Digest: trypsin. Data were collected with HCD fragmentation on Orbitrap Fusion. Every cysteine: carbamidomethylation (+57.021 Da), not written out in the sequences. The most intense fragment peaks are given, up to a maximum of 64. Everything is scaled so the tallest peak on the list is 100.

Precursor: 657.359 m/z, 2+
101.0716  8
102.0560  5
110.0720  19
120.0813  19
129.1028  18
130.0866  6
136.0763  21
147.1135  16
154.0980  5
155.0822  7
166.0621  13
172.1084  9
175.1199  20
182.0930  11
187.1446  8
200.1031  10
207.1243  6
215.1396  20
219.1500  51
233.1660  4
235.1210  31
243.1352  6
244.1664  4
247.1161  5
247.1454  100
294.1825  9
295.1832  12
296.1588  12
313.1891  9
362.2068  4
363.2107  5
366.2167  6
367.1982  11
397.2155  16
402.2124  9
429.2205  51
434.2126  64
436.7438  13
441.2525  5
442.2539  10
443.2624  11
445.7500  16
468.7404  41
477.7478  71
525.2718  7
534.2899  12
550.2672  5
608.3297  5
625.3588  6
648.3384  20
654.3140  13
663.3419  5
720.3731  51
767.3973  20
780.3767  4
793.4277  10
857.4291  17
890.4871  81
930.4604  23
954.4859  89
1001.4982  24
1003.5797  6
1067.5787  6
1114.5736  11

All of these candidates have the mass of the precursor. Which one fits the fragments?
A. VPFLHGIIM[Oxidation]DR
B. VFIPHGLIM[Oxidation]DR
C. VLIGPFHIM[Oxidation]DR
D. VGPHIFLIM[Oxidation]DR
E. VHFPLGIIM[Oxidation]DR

Option B.

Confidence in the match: confident
Labelled peaks:
b2 247.1454
y8 954.4859
y8-CH4SO 890.4871
y8++ 477.7478
y7++ 429.2205
a2 219.1500
y6 720.3731
y8-H2O++ 468.7404
internal PH 235.1210
y1 175.1199
immonium H 110.0720
immonium F 120.0813
y7 857.4291
y8-CH4SO++ 445.7500
y9++ 534.2899
y9-CH4SO 1003.5797
y9 1067.5787
prec-CH4SO++ 625.3588
internal PH-CO 207.1243
y4 550.2672
Likely co-fragmented peptide: QALAYLEQSYK [z=2] - y1 147.1135, b2 200.1031, b3 313.1891, y4 525.2718, y5 654.3140, y6 767.3973, y7 930.4604, y8 1001.4982